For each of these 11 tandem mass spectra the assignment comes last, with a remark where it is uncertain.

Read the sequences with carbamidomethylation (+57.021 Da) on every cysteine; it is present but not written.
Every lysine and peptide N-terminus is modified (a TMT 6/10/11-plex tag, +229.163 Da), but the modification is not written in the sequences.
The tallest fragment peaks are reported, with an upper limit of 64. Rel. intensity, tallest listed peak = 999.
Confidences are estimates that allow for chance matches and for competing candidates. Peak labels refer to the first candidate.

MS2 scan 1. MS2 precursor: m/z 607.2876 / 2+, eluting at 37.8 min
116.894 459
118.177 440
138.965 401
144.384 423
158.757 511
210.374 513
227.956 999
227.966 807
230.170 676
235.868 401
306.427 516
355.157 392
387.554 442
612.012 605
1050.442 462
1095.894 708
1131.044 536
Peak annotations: none
Leading candidate: unidentified

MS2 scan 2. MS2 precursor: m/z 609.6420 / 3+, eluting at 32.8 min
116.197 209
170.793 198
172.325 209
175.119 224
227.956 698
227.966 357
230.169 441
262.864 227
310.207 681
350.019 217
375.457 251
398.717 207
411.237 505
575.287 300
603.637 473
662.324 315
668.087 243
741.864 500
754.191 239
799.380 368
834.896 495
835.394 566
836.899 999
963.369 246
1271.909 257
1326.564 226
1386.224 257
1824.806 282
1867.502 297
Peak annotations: 175.119 y1, 310.207 y3^2, 411.237 y5^2, 741.864 y11^2, 575.287 b3, 662.324 b4, 603.637 p-18^3, 230.169 cleaved tag
Leading candidate: DTESQSESDSKR (fairly high)

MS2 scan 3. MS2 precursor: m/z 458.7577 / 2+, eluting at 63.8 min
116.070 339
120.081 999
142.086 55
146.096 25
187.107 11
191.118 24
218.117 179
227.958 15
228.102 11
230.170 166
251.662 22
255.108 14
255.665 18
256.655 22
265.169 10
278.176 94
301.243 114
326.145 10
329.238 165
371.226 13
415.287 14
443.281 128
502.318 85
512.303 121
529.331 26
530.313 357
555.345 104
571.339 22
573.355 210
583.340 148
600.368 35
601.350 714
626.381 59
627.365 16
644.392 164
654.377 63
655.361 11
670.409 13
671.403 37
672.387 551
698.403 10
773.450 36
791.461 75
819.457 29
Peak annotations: none
Leading candidate: no confident match

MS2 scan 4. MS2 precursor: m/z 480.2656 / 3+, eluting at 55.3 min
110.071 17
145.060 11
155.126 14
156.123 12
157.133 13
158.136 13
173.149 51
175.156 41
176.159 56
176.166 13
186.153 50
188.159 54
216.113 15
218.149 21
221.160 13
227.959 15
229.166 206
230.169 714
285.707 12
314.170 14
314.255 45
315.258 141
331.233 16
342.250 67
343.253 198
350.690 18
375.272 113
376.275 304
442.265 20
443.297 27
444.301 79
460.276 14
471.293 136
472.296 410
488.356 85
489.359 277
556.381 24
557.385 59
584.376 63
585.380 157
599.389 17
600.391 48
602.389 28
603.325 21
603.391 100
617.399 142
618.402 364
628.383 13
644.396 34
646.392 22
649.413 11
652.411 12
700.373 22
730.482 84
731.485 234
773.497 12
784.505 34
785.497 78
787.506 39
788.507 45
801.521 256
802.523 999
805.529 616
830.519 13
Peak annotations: none
Leading candidate: no confident match

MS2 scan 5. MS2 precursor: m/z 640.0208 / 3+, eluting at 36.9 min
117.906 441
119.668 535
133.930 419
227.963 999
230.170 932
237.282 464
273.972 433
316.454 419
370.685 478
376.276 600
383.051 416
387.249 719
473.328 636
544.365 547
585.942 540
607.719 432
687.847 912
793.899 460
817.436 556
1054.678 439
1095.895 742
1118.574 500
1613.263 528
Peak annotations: 376.276 y1, 473.328 y2, 544.365 y3, 387.249 b3^2, 687.847 b9^2, 230.170 cleaved tag
Leading candidate: KADENGEGDAPK (fairly high)

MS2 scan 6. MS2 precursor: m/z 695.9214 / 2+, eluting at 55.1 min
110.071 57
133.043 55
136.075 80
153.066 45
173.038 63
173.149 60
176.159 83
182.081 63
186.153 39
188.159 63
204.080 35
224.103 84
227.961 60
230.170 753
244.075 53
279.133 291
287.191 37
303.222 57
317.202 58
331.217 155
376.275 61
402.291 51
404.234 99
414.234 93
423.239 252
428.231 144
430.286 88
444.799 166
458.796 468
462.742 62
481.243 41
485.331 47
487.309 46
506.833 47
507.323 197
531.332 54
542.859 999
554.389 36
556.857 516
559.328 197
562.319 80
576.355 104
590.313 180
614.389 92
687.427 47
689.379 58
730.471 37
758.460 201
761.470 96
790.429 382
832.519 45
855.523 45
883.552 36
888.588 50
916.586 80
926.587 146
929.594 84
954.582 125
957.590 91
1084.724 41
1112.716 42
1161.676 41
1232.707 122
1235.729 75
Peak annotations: 331.217 y2, 430.286 y3, 559.328 y4, 761.470 b5, 136.075 Imm-Y, 230.170 cleaved tag
Leading candidate: IAYALAEVRR (low); or SIEAGLRFLR (very low)

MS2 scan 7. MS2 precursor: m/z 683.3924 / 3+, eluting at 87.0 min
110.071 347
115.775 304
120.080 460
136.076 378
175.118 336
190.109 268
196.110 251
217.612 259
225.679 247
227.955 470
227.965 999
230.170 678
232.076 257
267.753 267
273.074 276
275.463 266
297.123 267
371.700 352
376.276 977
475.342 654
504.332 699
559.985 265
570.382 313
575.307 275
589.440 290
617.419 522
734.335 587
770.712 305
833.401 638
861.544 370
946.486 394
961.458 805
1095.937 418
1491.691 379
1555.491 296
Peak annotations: 376.276 y1, 504.332 y2, 617.419 y3, 861.544 y5, 734.335 b4, 833.401 b5, 961.458 b6, 230.170 cleaved tag
Leading candidate: QTDCVQLIMLLQK (high)

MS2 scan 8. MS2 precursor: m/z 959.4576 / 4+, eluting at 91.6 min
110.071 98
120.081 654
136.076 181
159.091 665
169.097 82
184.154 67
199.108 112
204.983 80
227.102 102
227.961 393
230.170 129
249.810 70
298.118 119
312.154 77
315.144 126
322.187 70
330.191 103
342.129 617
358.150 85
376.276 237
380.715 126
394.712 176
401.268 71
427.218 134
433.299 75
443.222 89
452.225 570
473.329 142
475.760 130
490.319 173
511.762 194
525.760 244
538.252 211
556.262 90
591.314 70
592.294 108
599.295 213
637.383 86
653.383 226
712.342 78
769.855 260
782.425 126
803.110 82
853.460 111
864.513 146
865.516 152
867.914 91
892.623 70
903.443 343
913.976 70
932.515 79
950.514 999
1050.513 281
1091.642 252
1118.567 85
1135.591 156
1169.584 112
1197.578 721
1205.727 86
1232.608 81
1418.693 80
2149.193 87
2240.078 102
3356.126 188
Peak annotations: none
Leading candidate: unknown

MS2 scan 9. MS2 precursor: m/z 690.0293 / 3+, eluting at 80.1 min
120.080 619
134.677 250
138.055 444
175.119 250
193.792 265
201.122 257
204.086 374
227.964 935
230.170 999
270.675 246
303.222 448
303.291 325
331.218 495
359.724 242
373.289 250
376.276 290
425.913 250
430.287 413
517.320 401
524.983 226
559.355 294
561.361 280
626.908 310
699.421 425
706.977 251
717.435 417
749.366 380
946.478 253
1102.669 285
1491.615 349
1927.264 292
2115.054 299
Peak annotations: none
Leading candidate: unidentified

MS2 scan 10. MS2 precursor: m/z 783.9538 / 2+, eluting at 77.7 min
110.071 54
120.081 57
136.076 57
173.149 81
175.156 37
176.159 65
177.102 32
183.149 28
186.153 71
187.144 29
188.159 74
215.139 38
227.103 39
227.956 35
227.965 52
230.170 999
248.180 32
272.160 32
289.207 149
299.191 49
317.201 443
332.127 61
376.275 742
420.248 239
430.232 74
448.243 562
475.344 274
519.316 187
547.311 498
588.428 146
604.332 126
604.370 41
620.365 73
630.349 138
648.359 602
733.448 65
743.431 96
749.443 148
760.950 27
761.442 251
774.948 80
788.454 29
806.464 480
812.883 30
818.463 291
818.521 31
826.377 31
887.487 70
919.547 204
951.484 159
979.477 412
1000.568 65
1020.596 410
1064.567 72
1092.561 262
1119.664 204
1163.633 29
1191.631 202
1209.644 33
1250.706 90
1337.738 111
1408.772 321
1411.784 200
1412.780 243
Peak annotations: 376.275 y1, 733.448 y4, 919.547 y6, 1119.664 y8, 1250.706 y9, 317.201 b1, 448.243 b2, 648.359 b4, 1191.631 b9, 430.232 b2-18, 630.349 b4-18, 289.207 a1, 420.248 a2, 620.365 a4, 1163.633 a9, 774.948 p-18^2, 230.170 cleaved tag
Leading candidate: SMLSVSNSRK (low)

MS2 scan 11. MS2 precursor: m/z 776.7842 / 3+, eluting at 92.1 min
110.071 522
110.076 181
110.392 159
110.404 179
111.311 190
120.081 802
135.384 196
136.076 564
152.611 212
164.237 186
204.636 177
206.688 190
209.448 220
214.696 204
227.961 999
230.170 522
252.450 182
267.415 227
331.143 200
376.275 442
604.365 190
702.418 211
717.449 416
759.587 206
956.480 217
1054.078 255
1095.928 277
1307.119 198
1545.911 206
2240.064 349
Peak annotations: none
Leading candidate: unidentified

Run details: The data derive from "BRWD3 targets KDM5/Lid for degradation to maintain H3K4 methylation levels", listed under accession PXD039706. The sample analysed here came from Drosophila melanogaster. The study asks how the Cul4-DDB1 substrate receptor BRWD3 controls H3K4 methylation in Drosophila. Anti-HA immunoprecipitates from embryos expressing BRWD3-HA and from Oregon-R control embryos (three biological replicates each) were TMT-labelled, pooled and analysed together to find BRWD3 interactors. Sample details: material: embryos; time: 18-24 h after egg laying; extract: anti-HA immunoprecipitation; mixed conditions: BRWD3-HA IP and Oregon-R control IP, 3 replicates each. enzyme=trypsin. For these measurements the instrument was Orbitrap Fusion and fragmentation was done by HCD.